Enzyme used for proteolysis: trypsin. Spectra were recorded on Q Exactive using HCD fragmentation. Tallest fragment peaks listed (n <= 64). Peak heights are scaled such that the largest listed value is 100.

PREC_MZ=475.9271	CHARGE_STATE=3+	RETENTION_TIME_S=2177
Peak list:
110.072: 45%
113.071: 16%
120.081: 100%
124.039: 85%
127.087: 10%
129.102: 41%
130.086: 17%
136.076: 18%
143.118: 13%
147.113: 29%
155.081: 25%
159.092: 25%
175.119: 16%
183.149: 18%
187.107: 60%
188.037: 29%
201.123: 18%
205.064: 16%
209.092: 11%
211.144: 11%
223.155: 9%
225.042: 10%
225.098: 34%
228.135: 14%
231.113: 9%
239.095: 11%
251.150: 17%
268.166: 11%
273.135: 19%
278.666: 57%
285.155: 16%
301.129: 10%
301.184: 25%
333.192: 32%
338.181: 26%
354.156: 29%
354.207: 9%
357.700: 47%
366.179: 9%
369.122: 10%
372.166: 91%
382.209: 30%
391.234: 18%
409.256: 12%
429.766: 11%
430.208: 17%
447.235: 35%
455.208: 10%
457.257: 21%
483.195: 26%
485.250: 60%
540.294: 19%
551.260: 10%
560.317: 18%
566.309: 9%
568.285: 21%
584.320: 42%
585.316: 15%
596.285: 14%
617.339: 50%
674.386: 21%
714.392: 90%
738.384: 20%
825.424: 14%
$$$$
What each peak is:
147.11: y1
333.19: y2
447.24: y3
560.32: y4
617.34: y5
714.39: y6
357.70: y6++
372.17: b3
485.25: b4
584.32: b5
129.10: y1-H2O
130.09: y1-NH3
430.21: y3-NH3
825.42: y7-NH3
354.16: b3-H2O
566.31: b5-H2O
457.26: a4
127.09: int(PG-CO)
155.08: int(PG)
223.16: int(HL-CO)
225.10: int(SH)
228.14: int(VQ)
251.15: int(HL)
268.17: int(PGL)
273.14: int(NW-CO)
285.16: int(GLN)
301.13: int(NW)
338.18: int(SHL)
382.21: int(VQPG)
568.29: int(PGLNW)
110.07: imm. H
120.08: imm. F
159.09: imm. W
Peptide matches:
  FSHLVQPGLNWK 0.99
Modified residues: none; Elemental formula: C68H100N18O16; Observed mass: 1424.759 Da; Order not fixed by the main ion series: F1-H3